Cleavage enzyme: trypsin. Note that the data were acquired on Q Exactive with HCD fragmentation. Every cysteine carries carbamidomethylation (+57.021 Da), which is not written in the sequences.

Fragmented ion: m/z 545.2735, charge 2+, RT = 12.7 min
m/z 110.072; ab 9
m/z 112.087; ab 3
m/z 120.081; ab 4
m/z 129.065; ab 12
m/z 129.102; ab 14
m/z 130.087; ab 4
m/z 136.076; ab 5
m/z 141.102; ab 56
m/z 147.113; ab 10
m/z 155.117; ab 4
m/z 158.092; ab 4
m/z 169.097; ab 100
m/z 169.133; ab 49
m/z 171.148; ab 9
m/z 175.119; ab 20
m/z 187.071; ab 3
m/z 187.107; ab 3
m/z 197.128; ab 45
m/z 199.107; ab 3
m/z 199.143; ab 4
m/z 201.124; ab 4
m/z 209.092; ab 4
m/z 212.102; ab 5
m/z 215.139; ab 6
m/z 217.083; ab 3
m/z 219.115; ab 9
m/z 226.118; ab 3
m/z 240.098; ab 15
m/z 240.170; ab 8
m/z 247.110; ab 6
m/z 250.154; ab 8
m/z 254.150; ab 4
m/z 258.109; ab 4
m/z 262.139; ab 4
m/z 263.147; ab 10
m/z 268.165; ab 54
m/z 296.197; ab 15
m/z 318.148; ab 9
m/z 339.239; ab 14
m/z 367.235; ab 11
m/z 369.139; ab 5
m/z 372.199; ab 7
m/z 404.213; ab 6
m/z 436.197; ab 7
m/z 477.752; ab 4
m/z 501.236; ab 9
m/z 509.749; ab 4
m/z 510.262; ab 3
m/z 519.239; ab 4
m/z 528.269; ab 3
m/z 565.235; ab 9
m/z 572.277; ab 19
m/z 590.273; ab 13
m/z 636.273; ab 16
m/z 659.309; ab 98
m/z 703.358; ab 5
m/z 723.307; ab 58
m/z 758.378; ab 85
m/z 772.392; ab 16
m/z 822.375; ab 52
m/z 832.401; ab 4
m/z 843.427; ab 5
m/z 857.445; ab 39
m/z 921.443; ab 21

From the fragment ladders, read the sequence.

Precursor neutral mass is 1088.532 Da (m/z 545.2735, charge state 2+).

Reading from the C-terminal end, the y series starts at water plus a proton (19.018):
y1 175.119: +156.101 = R
y3 436.197: +261.078 = tentatively C(+57.02) + T, or M(+15.99) + N, order unknown
y4 565.235: +129.038 = E
y5 636.273: +71.038 = A
y6 723.307: +87.034 = S
y7 822.375: +99.068 = V
y8 921.443: +99.068 = V
MH+ exceeds the last y ion by 168.10, corresponding to tentatively A + P, order unknown

b series, N-terminal residue first, counted from a proton (1.007):
b2 169.097: +168.090 = tentatively A + P, order unknown
b3 268.165: +99.068 = V
b4 367.235: +99.070 = V

Putting the steps together: <168.090>VVSAE<261.078>R. This is not a full sequence.

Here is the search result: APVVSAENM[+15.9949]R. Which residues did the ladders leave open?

168.090 = AP (calculated 168.090)
261.078 = NM[+15.9949] (calculated 261.078)
Total: 1088.528 Da calculated, 1088.532 Da from the precursor.

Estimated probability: 99%
Labelled peaks:
  112.087 imm(R-NH3)
  141.102 a2
  158.092 y1-NH3
  169.097 b2
  169.133 int(PV-CO)
  171.148 int(VV-CO)
  175.119 y1
  187.107 int(VS)
  197.128 int(PV)
  199.143 int(VV)
  240.170 a3
  250.154 b3-H2O
  268.165 b3
  296.197 int(PVV)
  339.239 a4
  367.235 b4
  372.199 y3-CH4SO
  436.197 y3
  477.752 y9-CH4SO^2
  501.236 y9-NH3^2
  509.749 y9^2
  565.235 y4
  572.277 y5-CH4SO
  636.273 y5
  659.309 y6-CH4SO
  723.307 y6
  758.378 y7-CH4SO
  822.375 y7
  857.445 y8-CH4SO
  921.443 y8